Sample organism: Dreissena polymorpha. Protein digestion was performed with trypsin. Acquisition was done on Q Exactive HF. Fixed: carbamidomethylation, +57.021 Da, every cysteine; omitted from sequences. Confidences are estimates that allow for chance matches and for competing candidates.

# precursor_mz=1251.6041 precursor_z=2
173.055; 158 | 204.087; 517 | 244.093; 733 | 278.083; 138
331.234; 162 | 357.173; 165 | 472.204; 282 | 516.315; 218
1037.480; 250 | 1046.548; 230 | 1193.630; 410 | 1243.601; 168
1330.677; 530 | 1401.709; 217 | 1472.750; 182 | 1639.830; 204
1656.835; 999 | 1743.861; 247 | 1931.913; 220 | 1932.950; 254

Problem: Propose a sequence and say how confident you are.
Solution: DGAIDVTSSPSAAHFNSLSEGQLAK, high, 99%

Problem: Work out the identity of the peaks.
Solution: 173.055 [b2]; 244.093 [b3]; 331.234 [y3]; 357.173 [b4]; 472.204 [b5]; 516.315 [y5]; 1046.548 [y10]; 1330.677 [y12]; 1401.709 [y13]; 1472.750 [y14]; 1656.835 [y16]; 1743.861 [y17]

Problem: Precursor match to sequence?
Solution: By calculation the m/z is 1251.6090, which means an error of -3.9 ppm.

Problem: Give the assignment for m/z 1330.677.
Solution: Peak at m/z 1330.677, assigned y12: the last 12 residues (HFNSLSEGQLAK), charge 1+.

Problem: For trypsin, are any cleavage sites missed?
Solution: No missed cleavages.

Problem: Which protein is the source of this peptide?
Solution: Cytosol aminopeptidase (DPMN_167154, A0A9D4IYI9), residues 16 to 40.